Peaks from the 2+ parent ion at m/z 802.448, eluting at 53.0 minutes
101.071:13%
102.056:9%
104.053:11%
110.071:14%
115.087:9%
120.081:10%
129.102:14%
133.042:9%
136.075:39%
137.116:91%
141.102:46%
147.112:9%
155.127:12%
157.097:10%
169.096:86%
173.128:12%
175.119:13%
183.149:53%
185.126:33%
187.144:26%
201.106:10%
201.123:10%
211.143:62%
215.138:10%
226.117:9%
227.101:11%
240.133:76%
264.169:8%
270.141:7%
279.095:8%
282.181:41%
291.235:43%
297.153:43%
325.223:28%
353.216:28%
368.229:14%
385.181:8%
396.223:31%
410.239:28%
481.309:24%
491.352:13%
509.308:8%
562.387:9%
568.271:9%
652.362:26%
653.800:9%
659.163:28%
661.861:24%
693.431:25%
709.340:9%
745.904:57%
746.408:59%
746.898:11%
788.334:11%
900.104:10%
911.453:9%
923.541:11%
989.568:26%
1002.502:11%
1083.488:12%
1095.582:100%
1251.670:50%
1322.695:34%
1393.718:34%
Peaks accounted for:
ion	m/z
y10	1095.582
y1-H2O	137.116
int(PAA)	240.133
b2	211.143
y15++ M+1	746.408
y15++	745.904
a2	183.149
y12	1251.670
y2	291.235
int(PAAG)	297.153
b3	282.181
y13	1322.695
int(PAAGV)	396.223
a4	325.223
b4	353.216
b5	410.239
y6	693.431
a6	481.309
y13++	661.861
y4	491.352
y1	155.127
y8	923.541
imm(M)	104.053
b10	911.453
y5	562.387
b3-H2O	264.169
b6	509.308
Interpretation: LPAAGVGDMVMATVK(+8)K(+8)
Probability: 0.99
Other possibilities: none found
Modifications: a heavy SILAC label on K15 and a heavy SILAC label on K16; Formula: C57[13C]12H122N14[15N]4O20S2; Theoretical neutral mass: 1602.8808 Da; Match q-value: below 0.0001; Taxon: Homo sapiens; Precursor neutral mass: 1602.881 Da; Residues the ladder does not order: G7-D8, M9-V10, T13-V14

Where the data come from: Source species: Homo sapiens. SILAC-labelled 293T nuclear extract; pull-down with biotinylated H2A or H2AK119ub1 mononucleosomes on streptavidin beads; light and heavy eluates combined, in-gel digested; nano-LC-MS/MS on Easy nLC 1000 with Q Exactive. Recorded for this sample: strain: HEK293T; material: nuclear extract pull-down; extract: mononucleosome pull-down, in-gel digest; bait: H2AK119ub1 mononucleosome and unmodified H2A mononucleosome mixed. Digestion of the proteins employed trypsin. Peptides were fragmented with HCD and the spectra were recorded on Q Exactive.